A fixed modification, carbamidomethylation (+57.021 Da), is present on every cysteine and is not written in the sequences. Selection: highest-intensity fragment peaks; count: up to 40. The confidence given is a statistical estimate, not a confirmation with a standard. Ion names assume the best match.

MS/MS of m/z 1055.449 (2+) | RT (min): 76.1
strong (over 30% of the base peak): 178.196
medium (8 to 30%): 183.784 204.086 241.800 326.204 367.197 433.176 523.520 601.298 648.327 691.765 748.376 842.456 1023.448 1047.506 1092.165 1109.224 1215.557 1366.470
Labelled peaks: 367.20 is y3 | 601.30 is y5 | 1215.56 is y10 | 433.18 is b3 | 1023.45 is precursor-CH4SO++
Ranking:
1) [+42.0106]-M[+15.9949]KDDFAEEEEVQSFGYK, 90%
PTMs: acetylation on the N-terminus and oxidation on M1
Monoisotopic mass: 2108.8885 Da
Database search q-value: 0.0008
From protein: Collectin-12 (COLEC12, Q5KU26)
Protein's organism: Homo sapiens
Precursor neutral mass: 2108.883 Da

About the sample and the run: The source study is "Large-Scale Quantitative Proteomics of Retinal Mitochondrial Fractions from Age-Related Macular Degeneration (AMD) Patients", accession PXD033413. The sample was obtained from Homo sapiens. Digested with trypsin. Instrument of acquisition: Orbitrap Fusion Lumos.